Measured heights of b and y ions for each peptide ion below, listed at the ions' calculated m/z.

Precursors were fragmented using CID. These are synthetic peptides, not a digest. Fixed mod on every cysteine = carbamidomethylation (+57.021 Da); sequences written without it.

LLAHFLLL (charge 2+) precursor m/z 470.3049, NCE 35
218.139[1] <b4++>
227.175[6] <b2>
245.186[22] <y2>
291.674[1] <b5++>
298.213[1] <b3>
348.216[8] <b6++>
357.221[9] <y6++>
358.270[3] <y3>
404.758[48] <b7++>
413.763[9] <y7++>
435.271[3] <b4>
505.338[1] <y4>
582.340[4] <b5>
642.397[1] <y5>
695.424[42] <b6>
713.434[12] <y6>
808.508[100] <b7>
826.519[4] <y7>

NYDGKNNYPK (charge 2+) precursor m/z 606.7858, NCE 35
244.166[34] <y2>
278.114[23] <b2>
318.161[1] <y5++>
382.208[1] <y6++>
393.140[14] <b3>
403.675[1] <b7++>
407.229[9] <y3>
410.719[16] <y7++>
450.162[3] <b4>
468.233[49] <y8++>
485.207[2] <b8++>
521.272[6] <y4>
549.764[48] <y9++>
578.257[4] <b5>
635.315[34] <y5>
692.300[8] <b6>
763.410[6] <y6>
806.343[6] <b7>
820.431[66] <y7>
935.458[100] <y8>
969.406[40] <b8>
1066.459[1] <b9>
1098.521[1] <y9>

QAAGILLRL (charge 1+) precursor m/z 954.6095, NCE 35
271.140[3] <b3>
288.203[3] <y2>
328.162[2] <b4>
401.287[3] <y3>
441.246[4] <b5>
514.371[6] <y4>
554.330[11] <b6>
627.455[5] <y5>
667.414[12] <b7>
684.477[10] <y6>
755.514[11] <y7>
823.515[100] <b8>
826.551[8] <y8>

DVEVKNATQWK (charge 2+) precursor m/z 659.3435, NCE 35
215.103[19] <b2>
286.158[1] <b5++>
317.171[1] <y5++>
333.192[22] <y2>
343.179[1] <b6++>
344.145[42] <b3>
374.193[1] <y6++>
429.222[3] <b8++>
438.240[11] <y7++>
443.214[19] <b4>
461.251[6] <y3>
487.775[52] <y8++>
493.251[1] <b9++>
552.296[22] <y9++>
562.298[22] <y4>
571.309[2] <b5>
586.291[3] <b10++>
601.830[55] <y10++>
633.336[24] <y5>
685.352[7] <b6>
747.378[100] <y6>
756.389[6] <b7>
857.436[10] <b8>
875.473[86] <y7>
974.542[37] <y8>
985.495[13] <b9>
1103.584[16] <y9>
1171.574[7] <b10>

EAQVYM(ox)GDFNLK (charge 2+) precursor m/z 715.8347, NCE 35
260.197[4] <y2>
329.146[9] <b3>
374.240[10] <y3>
420.700[1] <y7++>
428.214[10] <b4>
502.231[2] <y8++>
521.308[12] <y4>
551.766[2] <y9++>
591.277[8] <b5>
615.795[34] <y10++>
636.335[5] <y5>
651.313[2] <y11++>
693.357[53] <y6>
738.313[9] <b6>
795.334[1] <b7>
840.392[46] <y7>
910.361[4] <b8>
1003.455[100] <y8>
1057.430[5] <b9>
1102.524[28] <y9>
1171.472[4] <b10>
1230.582[1] <y10>
1284.557[7] <b11>
1301.620[1] <y11>